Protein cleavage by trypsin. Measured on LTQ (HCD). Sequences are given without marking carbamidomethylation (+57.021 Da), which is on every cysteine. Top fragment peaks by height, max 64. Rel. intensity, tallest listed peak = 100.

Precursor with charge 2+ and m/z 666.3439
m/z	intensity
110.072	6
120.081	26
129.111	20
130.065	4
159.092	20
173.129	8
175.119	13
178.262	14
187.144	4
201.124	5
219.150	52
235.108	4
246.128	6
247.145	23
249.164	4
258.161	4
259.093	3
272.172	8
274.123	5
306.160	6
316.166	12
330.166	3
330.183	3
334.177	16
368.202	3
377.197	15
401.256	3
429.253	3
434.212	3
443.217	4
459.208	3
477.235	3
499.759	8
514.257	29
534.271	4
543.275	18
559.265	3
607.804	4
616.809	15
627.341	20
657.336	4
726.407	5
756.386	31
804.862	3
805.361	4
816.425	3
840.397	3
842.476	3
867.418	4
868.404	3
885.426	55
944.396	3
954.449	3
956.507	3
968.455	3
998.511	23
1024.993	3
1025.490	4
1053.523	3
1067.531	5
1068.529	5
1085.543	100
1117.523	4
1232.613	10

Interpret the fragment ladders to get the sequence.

The neutral mass calculated from the precursor m/z 666.3439 and charge 2+ is 1330.673 Da.

Here is the y series, read from the C-terminus and starting from water plus a proton (19.018):
y1 175.119: +156.101 = R
y2 306.160: +131.041 = M
y3 377.197: +71.037 = A
y4 514.257: +137.060 = H
y5 627.341: +113.084 = L/I
y6 756.386: +129.045 = E
y7 885.426: +129.040 = E
y8 998.511: +113.085 = L/I
y9 1085.543: +87.032 = S
y10 1232.613: +147.070 = F
Whole peptide (MH+) minus the last y ion: 99.07 = V

b ladder, read from the N-terminal end, beginning with a proton (1.007):
b2 247.145: +246.138 = tentatively F + V, order unknown
b3 334.177: +87.032 = S

The peptide in the match is VFSLEEIHAMR, at 1330.670 Da by calculation. Note that the steps do not separate L from I.

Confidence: very high
Marked peaks:
1085.543 → y9
885.426 → y7
219.150 → a2
756.386 → y6
514.257 → y4
120.081 → imm. F
998.511 → y8
247.145 → b2
627.341 → y5
543.275 → y9^2+
334.177 → b3
377.197 → y3
616.809 → y10^2+
175.119 → y1
316.166 → b3-H2O
1232.613 → y10
499.759 → y8^2+
173.129 → int. SL-CO
306.160 → y2
110.072 → imm. H
201.124 → int. SL
1068.529 → y9-H2O 13C
1067.531 → y9-H2O
607.804 → y10-H2O^2+
235.108 → int. FS
534.271 → y9-H2O^2+
443.217 → y7^2+
867.418 → y7-H2O
657.336 → parent-H2O^2+
459.208 → int. SLEE
868.404 → y7-NH3
330.166 → int. SLE
259.093 → int. EE
477.235 → int. FSLE
434.212 → y7-H2O^2+
429.253 → b4-H2O